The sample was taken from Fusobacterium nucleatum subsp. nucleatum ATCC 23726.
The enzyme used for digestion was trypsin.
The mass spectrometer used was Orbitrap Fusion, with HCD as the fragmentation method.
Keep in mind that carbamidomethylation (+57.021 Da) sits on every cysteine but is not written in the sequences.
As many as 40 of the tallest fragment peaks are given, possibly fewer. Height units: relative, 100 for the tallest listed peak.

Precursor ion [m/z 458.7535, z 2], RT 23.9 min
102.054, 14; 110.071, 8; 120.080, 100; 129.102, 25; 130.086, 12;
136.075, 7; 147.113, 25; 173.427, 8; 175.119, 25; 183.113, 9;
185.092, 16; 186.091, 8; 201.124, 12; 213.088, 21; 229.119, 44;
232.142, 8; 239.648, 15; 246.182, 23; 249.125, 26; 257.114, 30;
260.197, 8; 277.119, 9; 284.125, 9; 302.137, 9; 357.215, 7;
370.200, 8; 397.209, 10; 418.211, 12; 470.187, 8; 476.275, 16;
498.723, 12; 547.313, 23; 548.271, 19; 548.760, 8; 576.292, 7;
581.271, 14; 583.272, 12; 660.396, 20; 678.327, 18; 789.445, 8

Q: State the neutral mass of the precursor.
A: It comes to 915.492 Da, via (m/z − 1.00728) × 2.

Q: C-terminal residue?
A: Residue: lysine (K).

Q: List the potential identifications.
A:
* (+26)-TELATEVK - strong

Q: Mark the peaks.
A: imm. E at 102.054, y1-H2O+ at 129.102, y1-NH3+ at 130.086, y1+ at 147.113, a2+ at 229.119, y2+ at 246.182, b2+ at 257.114, int ATE-H2O at 284.125, int ATE at 302.137, y3-H2O+ at 357.215, b3+ at 370.200, y4+ at 476.275, y5+ at 547.313, y6+ at 660.396, y7+ at 789.445

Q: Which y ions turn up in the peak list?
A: y1, y2, y4, y5, y6 and y7.

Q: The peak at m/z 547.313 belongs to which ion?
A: m/z 547.313 is identified as y5+, representing the last 5 residues (ATEVK), charge 1+.

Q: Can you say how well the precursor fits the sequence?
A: The error is +1.2 ppm relative to the theoretical m/z of 458.7529.